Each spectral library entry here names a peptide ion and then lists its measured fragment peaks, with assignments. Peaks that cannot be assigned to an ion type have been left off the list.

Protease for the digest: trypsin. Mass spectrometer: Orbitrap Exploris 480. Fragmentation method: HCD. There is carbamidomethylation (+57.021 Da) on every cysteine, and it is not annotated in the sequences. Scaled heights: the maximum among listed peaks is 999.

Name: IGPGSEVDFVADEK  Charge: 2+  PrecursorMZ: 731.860
120.080	70	Imm-F
127.086	283	internal-GP-CO
129.102	225	y1-H2O
130.086	96	y1-NH3
147.112	219	y1
155.081	329	internal-GP
171.113	91	b2
212.102	85	internal-GPG
242.112	69	internal-PGS
258.143	135	y2-H2O
276.155	239	y2
371.152	89	internal-PGSE
391.182	101	y3
462.217	206	y4
470.223	74	internal-PGSEV
561.286	93	y5
637.794	97	y12-H2O++
646.802	999	y12++
666.312	101	y13-H2O++
666.801	70	y13-NH3++
675.313	428	y13++
708.353	177	y6
722.847	119	parent-H2O++
823.382	356	y7
904.443	172	y8-H2O
922.456	417	y8
1051.493	222	y9
1138.520	248	y10
1195.549	313	y11
1292.585	68	y12
1349.621	129	y13
ID confidence: confident, 99%

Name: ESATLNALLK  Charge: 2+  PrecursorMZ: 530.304
102.055	262	a1
129.102	276	y1-H2O
130.086	225	y1-NH3
145.097	233	internal-AT-CO
147.113	645	y1
157.133	139	internal-AL-CO
173.092	146	internal-AT
185.129	103	internal-AL
187.144	161	internal-TL-CO
189.087	286	a2
197.129	69	internal-TL-H2O
199.071	367	b2-H2O
215.138	128	internal-TL
217.082	172	b2
260.197	410	y2
270.108	170	b3-H2O
299.172	207	internal-LNA
371.155	408	b4-H2O
373.280	170	y3
412.257	111	internal-LNAL
444.316	221	y4
558.361	995	y5
669.319	225	b7-H2O
671.445	999	y6
772.491	738	y7
843.530	527	y8
930.563	130	y9
ID confidence: confident, 99%

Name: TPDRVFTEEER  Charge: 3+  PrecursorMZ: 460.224
102.055	180	Imm-E
120.081	451	Imm-F
171.113	119	a2
175.119	289	y1
304.161	214	y2
358.691	55	b6++
426.541	153	y10+++
433.204	197	y3
470.239	64	b4
533.269	148	y8++
562.245	222	y4
569.306	72	b5
590.783	348	y9++
630.300	59	y10-H2O++
630.803	67	y10-H2O++ isotope
639.308	999	y10++
663.293	272	y5
716.373	83	b6
810.359	72	y6
909.429	46	y7
ID confidence: confident, 99%